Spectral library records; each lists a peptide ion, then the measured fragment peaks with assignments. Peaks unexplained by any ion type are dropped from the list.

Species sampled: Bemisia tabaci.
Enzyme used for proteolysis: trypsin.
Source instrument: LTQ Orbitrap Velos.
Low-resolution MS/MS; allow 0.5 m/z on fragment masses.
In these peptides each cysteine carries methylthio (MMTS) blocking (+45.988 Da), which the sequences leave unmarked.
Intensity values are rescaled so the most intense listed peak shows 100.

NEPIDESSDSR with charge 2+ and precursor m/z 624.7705
* Mz:216.11 abundance:4 annotation:a2
* Mz:226.11 abundance:6 annotation:b2-H2O
* Mz:244.19 abundance:12 annotation:b2 or y2-H2O
* Mz:262.19 abundance:4 annotation:y2
* Mz:464.35 abundance:2 annotation:y4
* Mz:503.36 abundance:100 annotation:y9²⁺
* Mz:551.23 abundance:8 annotation:y5
* Mz:567.95 abundance:4 annotation:y10²⁺
* Mz:615.59 abundance:10 annotation:parent-H2O²⁺
* Mz:698.32 abundance:3 annotation:b6
* Mz:699.39 abundance:1 annotation:b6+i
* Mz:795.27 abundance:9 annotation:y7
* Mz:796.40 abundance:4 annotation:y7+i
* Mz:987.34 abundance:5 annotation:b9
* Mz:988.35 abundance:2 annotation:b9+i
* Mz:1005.33 abundance:78 annotation:y9
* Mz:1006.31 abundance:37 annotation:y9+i
Probability: 99%

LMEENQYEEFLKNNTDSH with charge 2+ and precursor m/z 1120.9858
* Mz:573.14 abundance:27 annotation:y5
* Mz:687.19 abundance:42 annotation:y6
* Mz:688.29 abundance:17 annotation:y6+i
* Mz:815.31 abundance:100 annotation:y7
* Mz:816.30 abundance:39 annotation:y7+i
* Mz:870.02 abundance:49 annotation:y14²⁺
* Mz:908.32 abundance:20 annotation:b7
* Mz:910.38 abundance:15 annotation:y8-H2O
* Mz:928.30 abundance:53 annotation:y8
* Mz:929.38 abundance:18 annotation:y8+i
* Mz:934.54 abundance:39 annotation:y15²⁺
* Mz:998.97 abundance:40 annotation:y16²⁺
* Mz:1020.23 abundance:22 annotation:b8-NH3
* Mz:1037.26 abundance:23 annotation:b8
* Mz:1058.30 abundance:16 annotation:y9-NH3
* Mz:1075.29 abundance:73 annotation:y9
* Mz:1076.32 abundance:31 annotation:y9+i
* Mz:1111.97 abundance:32 annotation:parent-H2O²⁺
* Mz:1149.38 abundance:13 annotation:b9-NH3
* Mz:1186.42 abundance:16 annotation:y10-H2O
* Mz:1187.45 abundance:27 annotation:y10-NH3
* Mz:1204.34 abundance:49 annotation:y10
* Mz:1205.44 abundance:31 annotation:y10+i
* Mz:1296.34 abundance:17 annotation:b10-NH3
* Mz:1297.43 abundance:15 annotation:b10-NH3+i
* Mz:1313.40 abundance:21 annotation:b10
* Mz:1314.34 abundance:16 annotation:b10+i
* Mz:1316.42 abundance:19 annotation:y11-NH3
* Mz:1333.43 abundance:49 annotation:y11
* Mz:1334.45 abundance:27 annotation:y11+i
* Mz:1409.35 abundance:28 annotation:b11-NH3
* Mz:1426.29 abundance:27 annotation:b11
* Mz:1427.36 abundance:17 annotation:b11+i
* Mz:1496.43 abundance:40 annotation:y12
* Mz:1497.46 abundance:35 annotation:y12+i
* Mz:1607.61 abundance:24 annotation:y13-NH3
* Mz:1668.60 abundance:22 annotation:b13
* Mz:1998.62 abundance:85 annotation:b16
* Mz:1999.59 abundance:60 annotation:b16+i
Probability: 99%

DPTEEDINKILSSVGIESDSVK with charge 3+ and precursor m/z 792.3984
* Mz:448.38 abundance:9 annotation:y4
* Mz:535.29 abundance:9 annotation:y5
* Mz:578.32 abundance:6 annotation:b10²⁺
* Mz:634.81 abundance:9 annotation:b11²⁺
* Mz:664.26 abundance:18 annotation:y6
* Mz:712.90 abundance:10 annotation:b13-H2O²⁺
* Mz:721.72 abundance:8 annotation:b13²⁺ or y20³⁺
* Mz:762.57 abundance:47 annotation:b14-H2O²⁺
* Mz:771.49 abundance:38 annotation:b14²⁺
* Mz:777.41 abundance:21 annotation:y7
* Mz:778.38 abundance:6 annotation:y7+i
* Mz:816.29 abundance:7 annotation:y8-H2O
* Mz:834.38 abundance:100 annotation:y8
* Mz:835.38 abundance:30 annotation:y8+i
* Mz:856.60 abundance:9 annotation:b16²⁺
* Mz:902.67 abundance:8 annotation:y17²⁺
* Mz:921.04 abundance:24 annotation:b17²⁺
* Mz:933.38 abundance:12 annotation:y9
* Mz:934.46 abundance:5 annotation:y9+i
* Mz:964.67 abundance:25 annotation:b18²⁺
* Mz:1020.39 abundance:18 annotation:y10
* Mz:1021.44 abundance:13 annotation:y10+i
* Mz:1031.48 abundance:6 annotation:y19²⁺
* Mz:1105.93 abundance:9 annotation:b21-H2O²⁺
* Mz:1107.34 abundance:13 annotation:y11
* Mz:1115.13 abundance:21 annotation:b21²⁺
* Mz:1268.53 abundance:7 annotation:b11
Probability: 99%